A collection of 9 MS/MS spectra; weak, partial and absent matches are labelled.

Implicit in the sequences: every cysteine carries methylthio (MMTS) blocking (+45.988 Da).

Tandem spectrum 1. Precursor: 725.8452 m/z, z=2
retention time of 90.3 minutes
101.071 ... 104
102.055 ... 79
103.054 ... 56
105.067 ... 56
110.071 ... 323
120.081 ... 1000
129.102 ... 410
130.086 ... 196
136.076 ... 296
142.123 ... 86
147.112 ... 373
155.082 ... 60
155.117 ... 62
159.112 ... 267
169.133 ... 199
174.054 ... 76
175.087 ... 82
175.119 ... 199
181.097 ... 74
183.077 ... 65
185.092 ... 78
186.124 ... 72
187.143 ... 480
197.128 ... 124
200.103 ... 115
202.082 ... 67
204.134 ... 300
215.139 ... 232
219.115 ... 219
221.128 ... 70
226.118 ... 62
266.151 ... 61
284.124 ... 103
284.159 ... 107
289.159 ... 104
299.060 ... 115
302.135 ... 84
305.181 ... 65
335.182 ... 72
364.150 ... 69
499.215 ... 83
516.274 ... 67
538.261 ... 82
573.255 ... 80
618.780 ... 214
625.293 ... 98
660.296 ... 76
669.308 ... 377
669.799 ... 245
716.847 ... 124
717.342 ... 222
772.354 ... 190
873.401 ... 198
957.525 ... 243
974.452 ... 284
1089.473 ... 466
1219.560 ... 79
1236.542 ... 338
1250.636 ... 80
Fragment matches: no assignments
Candidate: unidentified
Observed mass: 1449.676 Da

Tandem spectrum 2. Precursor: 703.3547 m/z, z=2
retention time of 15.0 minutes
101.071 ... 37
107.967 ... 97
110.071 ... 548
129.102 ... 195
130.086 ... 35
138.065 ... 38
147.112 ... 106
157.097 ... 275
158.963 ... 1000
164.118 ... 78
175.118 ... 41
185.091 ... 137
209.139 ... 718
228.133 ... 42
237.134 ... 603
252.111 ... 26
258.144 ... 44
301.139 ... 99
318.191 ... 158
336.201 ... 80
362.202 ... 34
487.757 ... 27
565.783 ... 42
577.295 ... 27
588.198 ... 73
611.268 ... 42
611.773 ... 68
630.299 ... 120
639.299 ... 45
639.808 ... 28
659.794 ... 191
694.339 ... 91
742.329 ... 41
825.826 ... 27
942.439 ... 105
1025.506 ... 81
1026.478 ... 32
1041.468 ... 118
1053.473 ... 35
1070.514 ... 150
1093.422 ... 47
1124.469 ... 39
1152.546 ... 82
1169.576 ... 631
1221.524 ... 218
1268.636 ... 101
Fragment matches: 101.071 imm. Q, 110.071 imm. H, 129.102 y1-18, 130.086 y1-17, 147.112 y1, 209.139 a2, 228.133 int. VQ, 237.134 b2, 318.191 b3-18, 336.201 b3, 630.299 b11(2+), 694.339 precursor-18(2+), 742.329 y6, 942.439 y8, 1053.473 y9-17, 1070.514 y9, 1152.546 y10-17, 1169.576 y10, 1268.636 y11
Candidate: HVVQSISTQQEK plus a sodium ion in place of a proton (+21.982 Da), site not determined
How sure: probable, 90%
Protein: ATP synthase peripheral stalk subunit b, mitochondrial (ATP5PB, P24539); Position in protein: 222-233; Observed mass: 1404.695 Da

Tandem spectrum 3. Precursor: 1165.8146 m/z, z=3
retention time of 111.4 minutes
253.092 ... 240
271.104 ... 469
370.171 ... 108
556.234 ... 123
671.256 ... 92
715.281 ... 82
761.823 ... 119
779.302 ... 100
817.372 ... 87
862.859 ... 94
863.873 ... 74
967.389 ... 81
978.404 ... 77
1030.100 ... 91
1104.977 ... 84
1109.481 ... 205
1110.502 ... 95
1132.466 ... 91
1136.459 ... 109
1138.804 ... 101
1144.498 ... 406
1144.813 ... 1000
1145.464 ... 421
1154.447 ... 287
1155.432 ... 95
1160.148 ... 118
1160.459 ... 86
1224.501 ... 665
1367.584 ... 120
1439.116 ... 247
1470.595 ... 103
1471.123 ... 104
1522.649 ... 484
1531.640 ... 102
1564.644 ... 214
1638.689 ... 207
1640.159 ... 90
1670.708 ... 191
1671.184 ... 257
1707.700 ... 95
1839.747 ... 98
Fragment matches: 253.092 y2-18, 271.104 y2, 370.171 y3, 556.234 y5, 671.256 y6, 761.823 y14(2+), 779.302 b13(2+), 817.372 b7, 862.859 y16(2+), 978.404 b17-18(2+), 1109.481 b9, 1136.459 y21(2+), 1154.447 y10, 1160.148 precursor-17(3+), 1224.501 b10, 1470.595 b26(2+), 1522.649 y14, 1638.689 b14-18, 1670.708 b30(2+), 1707.700 y16-17, 1839.747 y17
Candidate: TEDSIRDYEDGM(ox)EVDTTPTVAGQFEDADVDH + a sodium ion in place of a proton (+21.982 Da) (site open)
How sure: uncertain, 40%
Observed mass: 3494.422 Da

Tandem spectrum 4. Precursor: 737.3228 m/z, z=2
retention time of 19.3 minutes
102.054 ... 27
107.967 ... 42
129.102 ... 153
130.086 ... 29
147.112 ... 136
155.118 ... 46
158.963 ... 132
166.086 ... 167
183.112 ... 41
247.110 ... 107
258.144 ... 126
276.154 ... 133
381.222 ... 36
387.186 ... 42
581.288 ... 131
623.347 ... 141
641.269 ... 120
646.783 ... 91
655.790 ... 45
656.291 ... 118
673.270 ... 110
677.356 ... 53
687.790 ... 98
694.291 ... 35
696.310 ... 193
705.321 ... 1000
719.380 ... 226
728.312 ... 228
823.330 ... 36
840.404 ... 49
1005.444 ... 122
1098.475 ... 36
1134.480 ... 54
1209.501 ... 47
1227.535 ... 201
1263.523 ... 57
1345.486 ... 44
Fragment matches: 102.054 imm. E, 129.102 y1-18, 130.086 y1-17, 147.112 y1, 183.112 b2-64, 247.110 b2, 258.144 y2-18, 276.154 y2, 387.186 y3-18, 655.790 y11-64(2+), 687.790 y11(2+), 705.321 precursor-64(2+), 728.312 precursor-18(2+), 840.404 y7, 1005.444 b9-64, 1227.535 y10, 1263.523 b11-64
Candidate: VM(ox)EEEGLKDEEK + a sodium ion in place of a proton (+21.982 Da) (site open)
How sure: probable, 90%
Protein: Serine/threonine-protein kinase 38 (STK38, Q15208); Position in protein: 51-62; Observed mass: 1472.631 Da

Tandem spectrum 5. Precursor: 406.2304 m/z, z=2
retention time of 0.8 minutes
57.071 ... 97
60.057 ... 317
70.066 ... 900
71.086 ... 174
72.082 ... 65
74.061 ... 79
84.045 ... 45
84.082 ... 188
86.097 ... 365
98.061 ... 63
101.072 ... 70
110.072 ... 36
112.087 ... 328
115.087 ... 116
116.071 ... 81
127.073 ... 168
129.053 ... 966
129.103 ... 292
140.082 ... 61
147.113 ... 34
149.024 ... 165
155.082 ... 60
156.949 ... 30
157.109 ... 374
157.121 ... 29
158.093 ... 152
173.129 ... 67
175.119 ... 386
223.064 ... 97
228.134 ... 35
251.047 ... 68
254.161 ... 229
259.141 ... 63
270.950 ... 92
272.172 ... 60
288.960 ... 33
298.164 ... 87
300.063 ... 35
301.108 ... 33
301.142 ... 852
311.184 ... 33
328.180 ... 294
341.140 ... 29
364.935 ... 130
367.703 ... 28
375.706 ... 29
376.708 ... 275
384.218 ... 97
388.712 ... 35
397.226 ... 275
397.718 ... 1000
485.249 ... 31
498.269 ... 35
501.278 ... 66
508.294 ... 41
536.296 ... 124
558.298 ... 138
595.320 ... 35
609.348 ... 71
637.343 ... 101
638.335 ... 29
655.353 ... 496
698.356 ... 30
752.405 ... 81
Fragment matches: 70.066 imm. P, 74.061 imm. T, 84.045 imm. Q-17, 101.072 imm. Q, 112.087 imm. R-17, 157.109 y1-18, 158.093 y1-17, 175.119 y1, 254.161 b2, 259.141 y2-17, 311.184 b3, 328.180 y6(2+), 397.226 precursor-18(2+), 397.718 precursor-17(2+), 501.278 y4, 536.296 b5, 558.298 y5, 609.348 a6, 637.343 b6, 655.353 y6
Candidate: RPGPQTR
How sure: probable, 95%
Modifications: none; Explained intensity: 48%; Protein: Protein arginine N-methyltransferase 5 (PRMT5, O14744); Position in protein: 62-68; Observed mass: 810.446 Da

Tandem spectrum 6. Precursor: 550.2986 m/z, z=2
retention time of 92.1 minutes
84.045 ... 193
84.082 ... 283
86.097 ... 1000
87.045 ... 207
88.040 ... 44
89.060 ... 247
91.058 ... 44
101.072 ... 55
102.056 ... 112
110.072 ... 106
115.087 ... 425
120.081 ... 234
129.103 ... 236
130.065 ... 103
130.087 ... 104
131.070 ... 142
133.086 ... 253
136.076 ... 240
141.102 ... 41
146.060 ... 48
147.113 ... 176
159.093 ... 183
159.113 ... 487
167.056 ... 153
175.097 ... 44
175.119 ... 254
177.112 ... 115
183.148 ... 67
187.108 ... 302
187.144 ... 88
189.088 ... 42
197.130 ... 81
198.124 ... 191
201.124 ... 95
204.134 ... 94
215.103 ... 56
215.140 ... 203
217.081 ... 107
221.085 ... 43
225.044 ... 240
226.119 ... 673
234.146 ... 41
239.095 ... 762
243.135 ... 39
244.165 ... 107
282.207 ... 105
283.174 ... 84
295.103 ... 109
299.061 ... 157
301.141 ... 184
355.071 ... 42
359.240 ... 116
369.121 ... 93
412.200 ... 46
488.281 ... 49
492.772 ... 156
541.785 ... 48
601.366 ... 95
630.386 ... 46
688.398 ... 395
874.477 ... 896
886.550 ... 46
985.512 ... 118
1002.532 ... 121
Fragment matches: 84.045 imm. E-18, 86.097 imm. L/I, 101.072 imm. Q, 102.056 imm. E, 159.093 imm. W, 175.119 y1, 198.124 a2, 226.119 b2, 359.240 y3, 412.200 b3, 488.281 y4, 541.785 precursor-17(2+), 601.366 y5, 688.398 y6, 874.477 y7, 985.512 y8-17, 1002.532 y8
Candidate: PQWSLELAR
How sure: secure, 99%
Modifications: none; Explained intensity: 39%; Protein: Transcription initiation factor TFIID subunit 2 (TAF2, Q6P1X5); Position in protein: 1101-1109; Observed mass: 1098.583 Da

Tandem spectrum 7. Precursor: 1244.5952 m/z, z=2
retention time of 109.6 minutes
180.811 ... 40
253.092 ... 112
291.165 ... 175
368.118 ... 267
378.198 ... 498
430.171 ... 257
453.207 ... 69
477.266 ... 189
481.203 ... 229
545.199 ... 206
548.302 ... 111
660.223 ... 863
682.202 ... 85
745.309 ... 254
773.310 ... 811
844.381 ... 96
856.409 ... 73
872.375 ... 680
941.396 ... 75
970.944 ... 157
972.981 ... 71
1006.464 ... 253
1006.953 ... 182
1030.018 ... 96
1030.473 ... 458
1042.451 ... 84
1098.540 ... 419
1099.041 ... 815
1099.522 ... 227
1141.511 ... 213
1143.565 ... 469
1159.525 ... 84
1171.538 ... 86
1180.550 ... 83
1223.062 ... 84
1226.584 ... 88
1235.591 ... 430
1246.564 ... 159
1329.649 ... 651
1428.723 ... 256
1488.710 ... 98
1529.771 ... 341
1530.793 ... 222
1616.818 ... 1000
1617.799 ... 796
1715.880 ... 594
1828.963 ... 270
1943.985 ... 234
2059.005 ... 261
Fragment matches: no assignments
Candidate: not identified
Observed mass: 2487.176 Da

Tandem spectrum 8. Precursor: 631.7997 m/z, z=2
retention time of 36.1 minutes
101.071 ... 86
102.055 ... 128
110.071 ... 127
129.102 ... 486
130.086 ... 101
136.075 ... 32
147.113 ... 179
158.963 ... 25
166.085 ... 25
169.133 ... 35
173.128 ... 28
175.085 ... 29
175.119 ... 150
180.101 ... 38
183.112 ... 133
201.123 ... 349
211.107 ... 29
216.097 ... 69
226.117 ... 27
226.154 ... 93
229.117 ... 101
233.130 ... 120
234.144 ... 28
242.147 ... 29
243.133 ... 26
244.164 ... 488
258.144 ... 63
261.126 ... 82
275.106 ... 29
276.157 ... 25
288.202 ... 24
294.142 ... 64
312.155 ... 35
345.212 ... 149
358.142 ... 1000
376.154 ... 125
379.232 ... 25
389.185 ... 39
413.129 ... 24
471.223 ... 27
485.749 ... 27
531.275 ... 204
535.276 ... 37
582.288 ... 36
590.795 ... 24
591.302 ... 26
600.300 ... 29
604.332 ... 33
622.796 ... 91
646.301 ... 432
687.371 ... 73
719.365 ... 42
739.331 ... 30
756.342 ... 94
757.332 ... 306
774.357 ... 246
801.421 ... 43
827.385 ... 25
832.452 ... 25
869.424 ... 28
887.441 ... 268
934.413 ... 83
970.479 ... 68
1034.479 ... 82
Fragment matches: 101.071 imm. Q, 102.055 a1, 129.102 y1-18, 130.086 y1-17, 147.113 y1, 201.123 a2, 211.107 b2-18, 226.154 y2-18, 229.117 b2, 233.130 int. M(ox)L-28, 242.147 int. LQ, 244.164 y2, 261.126 int. M(ox)L, 312.155 b3-64, 345.212 y3, 358.142 b3-18, 376.154 b3, 389.185 int. M(ox)LQ, 471.223 b4-18, 531.275 y5, 622.796 precursor-18(2+), 646.301 y6, 756.342 y7-18, 757.332 y7-17, 774.357 y7, 869.424 y8-18, 887.441 y8, 970.479 y9-64, 1034.479 y9
Candidate: EVM(ox)LQN(deam)GETPK
How sure: secure, 99%
Modifications: oxidation on M3 and deamidation on N6; Explained intensity: 78%; Protein: Chromodomain-helicase-DNA-binding protein 4 (CHD4, Q14839); Position in protein: 1671-1681; Observed mass: 1261.585 Da

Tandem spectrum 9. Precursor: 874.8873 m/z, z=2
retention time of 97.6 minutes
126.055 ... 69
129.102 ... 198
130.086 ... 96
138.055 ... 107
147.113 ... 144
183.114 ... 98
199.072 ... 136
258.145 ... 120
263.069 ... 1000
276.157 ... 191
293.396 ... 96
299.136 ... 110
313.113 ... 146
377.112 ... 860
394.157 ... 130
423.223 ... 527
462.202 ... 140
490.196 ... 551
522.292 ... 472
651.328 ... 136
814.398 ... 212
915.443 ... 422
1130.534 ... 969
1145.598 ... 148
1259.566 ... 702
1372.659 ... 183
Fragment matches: 129.102 y1-18, 130.086 y1-17, 147.113 y1, 199.072 b2-64, 258.145 y2-18, 263.069 b2, 276.157 y2, 313.113 b3-64, 377.112 b3, 394.157 int. TYE, 423.223 y3, 462.202 a4, 490.196 b4, 522.292 y4, 651.328 y5, 814.398 y6, 915.443 y7, 1130.534 y9, 1259.566 y10, 1372.659 y11
Candidate: M(ox)DNLESQTYEVFEK
How sure: secure, 99%
Modifications: oxidation on M1; Explained intensity: 92%; Protein: Protein arginine N-methyltransferase 5 (PRMT5, O14744); Position in protein: 316-329; Observed mass: 1747.760 Da

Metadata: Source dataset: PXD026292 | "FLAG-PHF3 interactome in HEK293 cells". The sample was taken from Homo sapiens. Sample details: strain: HEK293T; material: cells (anti-FLAG immunoprecipitate); treatment: empty vector control; time: 48 h after transfection; extract: glycine eluate, trypsin digest. Protease used: trypsin. Fragment spectra were generated by HCD and measured on Q Exactive.